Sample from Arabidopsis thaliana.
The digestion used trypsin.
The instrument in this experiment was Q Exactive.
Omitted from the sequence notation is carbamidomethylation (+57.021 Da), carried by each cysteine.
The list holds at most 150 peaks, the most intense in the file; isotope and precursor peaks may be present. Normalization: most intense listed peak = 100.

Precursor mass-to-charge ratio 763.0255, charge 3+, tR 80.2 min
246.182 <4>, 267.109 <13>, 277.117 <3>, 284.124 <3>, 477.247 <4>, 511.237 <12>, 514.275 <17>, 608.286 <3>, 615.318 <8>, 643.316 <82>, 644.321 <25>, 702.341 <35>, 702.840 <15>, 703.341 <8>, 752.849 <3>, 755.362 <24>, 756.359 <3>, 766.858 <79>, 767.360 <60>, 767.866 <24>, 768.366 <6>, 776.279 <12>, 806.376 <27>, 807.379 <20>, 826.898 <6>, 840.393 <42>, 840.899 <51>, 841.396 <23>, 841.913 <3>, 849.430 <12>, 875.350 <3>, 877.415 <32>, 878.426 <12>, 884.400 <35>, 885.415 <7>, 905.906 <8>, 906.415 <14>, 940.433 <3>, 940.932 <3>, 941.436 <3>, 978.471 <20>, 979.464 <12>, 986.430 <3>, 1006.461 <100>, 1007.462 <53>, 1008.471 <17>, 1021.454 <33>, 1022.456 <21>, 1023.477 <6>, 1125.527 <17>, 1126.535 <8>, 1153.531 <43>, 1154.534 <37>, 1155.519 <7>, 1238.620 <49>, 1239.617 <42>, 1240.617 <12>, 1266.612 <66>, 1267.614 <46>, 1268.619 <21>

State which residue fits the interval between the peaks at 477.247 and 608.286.
The two peaks differ by 131.039; this matches methionine (M), residue mass 131.040.

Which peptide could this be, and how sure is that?
RATGQEYAEFLHEFMCAVK, probability 99%

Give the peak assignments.
y2 246.182, internal HE 267.109, internal EF 277.117, y4 477.247, y8^2 511.237, b5 514.275, y5 608.286, a6 615.318, b6 643.316, b6 isotope 644.321, b12^2 702.341, b12^2 isotope 702.840, b12^2 2nd isotope 703.341, y6 755.362, b13^2 766.858, b13^2 isotope 767.360, b13^2 2nd isotope 767.866, b13^2 3rd isotope 768.366, b7 806.376, b7 isotope 807.379, b14^2 840.393, b14^2 isotope 840.899, b14^2 2nd isotope 841.396, b8 877.415, b8 isotope 878.426, y7 884.400, b15^2 905.906, b15^2 isotope 906.415, b9 1006.461, b9 isotope 1007.462, b9 2nd isotope 1008.471, y8 1021.454, y8 isotope 1022.456, a10 1125.527, a10 isotope 1126.535, b10 1153.531, b10 isotope 1154.534, a11 1238.620, a11 isotope 1239.617, a11 2nd isotope 1240.617, b11 1266.612, b11 isotope 1267.614, b11 2nd isotope 1268.619

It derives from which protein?
NADP-dependent malic enzyme 2 (NADP-ME2, Q9LYG3), residues 249 to 267.

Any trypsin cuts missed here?
The missed-cleavage count is 1, with no cut after R1.

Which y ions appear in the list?
y2, y4, y5, y6, y7 and y8.